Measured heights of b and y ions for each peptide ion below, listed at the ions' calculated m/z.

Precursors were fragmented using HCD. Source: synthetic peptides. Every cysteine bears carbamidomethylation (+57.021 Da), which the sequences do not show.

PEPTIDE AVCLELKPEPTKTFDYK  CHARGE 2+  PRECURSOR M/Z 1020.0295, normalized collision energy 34
```text
1729.883/4 [b15],
1708.916/3 [y14],
1595.832/8 [y13],
1467.788/9 [b13],
1466.789/11 [y12],
1366.740/3 [b12],
1353.705/25 [y11],
1238.645/2 [b11],
1225.610/96 [y10],
1128.557/5 [y9],
1040.544/5 [b9],
999.515/52 [y8],
934.977/6 [y15^2+],
911.502/4 [b8],
865.445/4 [b15^2+],
801.414/16 [y6],
734.397/6 [b13^2+],
686.354/10 [b6],
677.356/3 [y11^2+],
673.319/23 [y5],
613.309/3 [y10^2+],
573.270/46 [b5],
572.271/17 [y4],
444.228/26 [b4],
425.203/17 [y3],
331.143/100 [b3],
310.176/45 [y2],
171.113/14 [b2],
147.113/13 [y1]
```

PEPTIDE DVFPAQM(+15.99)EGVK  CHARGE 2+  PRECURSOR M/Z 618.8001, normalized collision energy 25
```text
1022.498/6 [y9],
875.429/54 [y8],
778.376/5 [y7],
707.339/2 [y6],
579.281/2 [y5],
511.752/85 [y9^2+],
438.218/100 [y8^2+],
362.171/13 [b3],
303.203/1 [y3],
215.103/40 [b2],
147.113/6 [y1]
```

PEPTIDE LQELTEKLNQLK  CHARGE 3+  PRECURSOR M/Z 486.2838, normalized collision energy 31
```text
1215.694/2 [y10],
1086.652/15 [y9],
1069.589/6 [b9],
973.568/47 [y8],
955.546/2 [b8],
872.520/28 [y7],
743.477/43 [y6],
672.380/43 [y11^2+],
655.869/8 [b11^2+],
615.382/58 [y5],
608.351/100 [y10^2+],
543.830/49 [y9^2+],
502.298/36 [y4],
487.287/62 [y8^2+],
484.277/6 [b4],
478.277/8 [b8^2+],
436.764/6 [y7^2+],
388.255/9 [y3],
372.242/11 [y6^2+],
371.193/17 [b3],
260.197/23 [y2],
242.150/53 [b2],
147.113/36 [y1]
```

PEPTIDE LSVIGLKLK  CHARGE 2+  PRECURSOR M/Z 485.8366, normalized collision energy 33
```text
857.582/52 [y8],
824.560/2 [b8],
770.550/46 [y7],
711.476/7 [b7],
671.481/95 [y6],
583.381/2 [b6],
558.397/100 [y5],
501.376/8 [y4],
470.297/5 [b5],
429.295/13 [y8^2+],
388.292/16 [y3],
385.779/12 [y7^2+],
336.244/10 [y6^2+],
300.192/12 [b3],
260.197/11 [y2],
201.123/39 [b2],
147.113/14 [y1]
```

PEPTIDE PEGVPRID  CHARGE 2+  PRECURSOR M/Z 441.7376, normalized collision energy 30
```text
785.415/64 [y7],
656.373/100 [y6],
599.351/7 [y5],
500.283/52 [y4],
383.193/12 [b4],
375.219/6 [b7^2+],
318.677/5 [b6^2+],
284.124/21 [b3],
227.103/37 [b2],
134.045/10 [y1]
```

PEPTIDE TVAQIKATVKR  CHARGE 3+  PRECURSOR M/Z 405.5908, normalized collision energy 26
```text
815.546/3 [y7],
702.462/4 [y6],
574.367/5 [y5],
557.359/10 [y10^2+],
507.825/100 [y9^2+],
503.330/2 [y4],
472.306/4 [y8^2+],
408.277/5 [y7^2+],
351.735/1 [y6^2+],
201.123/9 [b2],
175.119/2 [y1]
```

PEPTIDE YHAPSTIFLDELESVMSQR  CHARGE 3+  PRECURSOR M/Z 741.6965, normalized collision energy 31
```text
1453.699/5 [y12],
1387.689/7 [b12],
1306.631/6 [y11],
1274.605/36 [b11],
1193.547/26 [y10],
1145.563/13 [b10],
1078.520/12 [y9],
1030.536/17 [b9],
949.477/34 [y8],
917.452/45 [b8],
836.393/100 [y7],
770.383/52 [b7],
707.350/90 [y6],
637.806/6 [b11^2+],
620.318/34 [y5],
573.285/12 [b10^2+],
521.250/65 [y4],
515.771/5 [b9^2+],
459.229/10 [b8^2+],
390.210/42 [y3],
385.695/6 [b7^2+],
372.167/22 [b3],
303.178/11 [y2],
301.130/16 [b2],
175.119/18 [y1]
```

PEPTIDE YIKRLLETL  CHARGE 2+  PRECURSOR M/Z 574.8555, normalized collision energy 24
```text
1017.609/5 [b8],
985.640/3 [y8],
916.561/43 [b7],
872.556/51 [y7],
787.519/31 [b6],
744.461/13 [y6],
674.435/8 [b5],
588.360/3 [y5],
561.351/6 [b4],
509.308/100 [b8^2+],
493.324/14 [y8^2+],
475.276/3 [y4],
458.784/42 [b7^2+],
436.782/26 [y7^2+],
405.250/1 [b3],
394.263/3 [b6^2+],
362.192/11 [y3],
277.155/21 [b2],
233.150/44 [y2],
132.102/11 [y1]
```

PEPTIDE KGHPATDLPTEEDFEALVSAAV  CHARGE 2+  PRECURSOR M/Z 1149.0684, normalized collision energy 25
```text
1391.644/3 [b13],
1090.529/82 [b21^2+],
1055.010/34 [b20^2+],
1019.492/33 [b19^2+],
975.976/100 [b18^2+],
926.442/63 [b17^2+],
869.900/37 [b16^2+],
834.381/6 [b15^2+],
820.431/8 [b8],
707.347/5 [b7],
559.345/3 [y6],
446.261/4 [y5],
347.193/3 [y4],
323.183/4 [b3]
```

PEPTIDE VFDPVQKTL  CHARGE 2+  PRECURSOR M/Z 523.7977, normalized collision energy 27
```text
947.520/13 [y8],
915.493/5 [b8],
814.446/2 [b7],
800.451/65 [y7],
685.424/100 [y6],
588.372/7 [y5],
558.292/3 [b5],
489.303/17 [y4],
474.263/4 [y8^2+],
459.224/3 [b4],
458.250/5 [b8^2+],
400.729/15 [y7^2+],
362.171/45 [b3],
361.245/17 [y3],
343.216/31 [y6^2+],
247.144/45 [b2],
233.150/7 [y2],
132.102/7 [y1]
```

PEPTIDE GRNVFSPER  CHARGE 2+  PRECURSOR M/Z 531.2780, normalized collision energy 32
```text
887.437/62 [b8],
848.426/39 [y7],
758.394/1 [b7],
734.383/21 [y6],
661.342/44 [b6],
635.315/51 [y5],
574.310/19 [b5],
502.767/10 [y8^2+],
488.246/29 [y4],
427.241/8 [b4],
401.214/20 [y3],
379.701/2 [b7^2+],
331.174/2 [b6^2+],
328.173/9 [b3],
214.130/17 [b2],
175.119/100 [y1]
```